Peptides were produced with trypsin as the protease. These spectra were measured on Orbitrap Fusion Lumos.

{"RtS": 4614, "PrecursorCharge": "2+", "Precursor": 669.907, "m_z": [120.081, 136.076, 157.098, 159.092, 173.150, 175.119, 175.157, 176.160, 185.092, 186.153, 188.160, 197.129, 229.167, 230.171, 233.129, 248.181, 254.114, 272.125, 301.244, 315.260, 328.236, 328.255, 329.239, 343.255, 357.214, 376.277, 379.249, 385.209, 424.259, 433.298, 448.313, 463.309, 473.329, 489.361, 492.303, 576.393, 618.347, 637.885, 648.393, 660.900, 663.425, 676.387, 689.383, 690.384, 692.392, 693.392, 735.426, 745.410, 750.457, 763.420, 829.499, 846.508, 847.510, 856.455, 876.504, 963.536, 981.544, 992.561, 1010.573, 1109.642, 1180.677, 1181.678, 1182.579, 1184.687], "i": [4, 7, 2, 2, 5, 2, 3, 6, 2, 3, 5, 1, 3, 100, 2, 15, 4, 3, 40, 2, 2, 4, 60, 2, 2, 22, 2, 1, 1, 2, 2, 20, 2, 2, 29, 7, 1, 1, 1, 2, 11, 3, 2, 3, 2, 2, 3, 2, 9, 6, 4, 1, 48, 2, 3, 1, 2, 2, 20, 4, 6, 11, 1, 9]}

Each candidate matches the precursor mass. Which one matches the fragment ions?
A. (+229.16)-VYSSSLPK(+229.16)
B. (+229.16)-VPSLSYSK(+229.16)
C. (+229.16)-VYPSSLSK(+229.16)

C

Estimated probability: 0.99
Fragment matches: 230.171 = intact tag; 329.239 = b1+; 847.510 = y6+; 301.244 = a1+; 492.303 = b2+; 376.277 = y1+; 1010.573 = y7+; 463.309 = y2+; 663.425 = y4+; 750.457 = y5+; 576.393 = y3+; 136.076 = imm. Y; 763.420 = b5+; 829.499 = y6-H2O+; 254.114 = int. PSS-H2O; 735.426 = a5+; 876.504 = b6+; 676.387 = b4+; 272.125 = int. PSS; 185.092 = int. PS; 992.561 = y7-H2O+; 660.900 = prec-H2O++; 745.410 = b5-H2O+; 157.098 = int. PS-CO; 963.536 = b7+; 424.259 = y6++; 648.393 = a4+; 385.209 = int. PSSL